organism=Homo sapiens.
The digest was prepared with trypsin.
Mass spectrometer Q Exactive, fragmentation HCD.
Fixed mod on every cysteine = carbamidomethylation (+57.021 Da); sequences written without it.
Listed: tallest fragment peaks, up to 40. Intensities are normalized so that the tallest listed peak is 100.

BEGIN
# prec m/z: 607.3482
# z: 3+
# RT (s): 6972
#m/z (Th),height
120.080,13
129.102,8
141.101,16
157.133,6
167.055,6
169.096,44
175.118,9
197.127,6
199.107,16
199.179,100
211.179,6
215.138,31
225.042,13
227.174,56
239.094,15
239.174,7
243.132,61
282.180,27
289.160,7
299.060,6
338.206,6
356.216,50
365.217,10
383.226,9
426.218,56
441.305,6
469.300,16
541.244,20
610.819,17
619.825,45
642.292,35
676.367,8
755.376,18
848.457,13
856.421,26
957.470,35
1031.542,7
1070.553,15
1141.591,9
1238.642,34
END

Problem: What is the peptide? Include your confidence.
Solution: ILELLPALTTLTN(+0.98)HNR
ID confidence: 0.99
Lower-ranked matches: n/a

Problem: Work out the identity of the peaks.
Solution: 141.101 int PA-CO, 169.096 int PA, 175.118 y1, 197.127 int LT-H2O, 199.179 a2, 215.138 int LT, 227.174 b2, 243.132 int LE, 282.180 int LPA, 289.160 y2, 338.206 b3-H2O, 356.216 b3, 383.226 int PALT, 426.218 y3, 441.305 a4, 469.300 b4, 541.244 y4, 610.819 y11-H2O++, 619.825 y11++, 642.292 y5, 676.367 y12++, 755.376 y6, 856.421 y7, 957.470 y8, 1070.553 y9, 1141.591 y10, 1238.642 y11

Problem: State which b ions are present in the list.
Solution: b2, b3 and b4.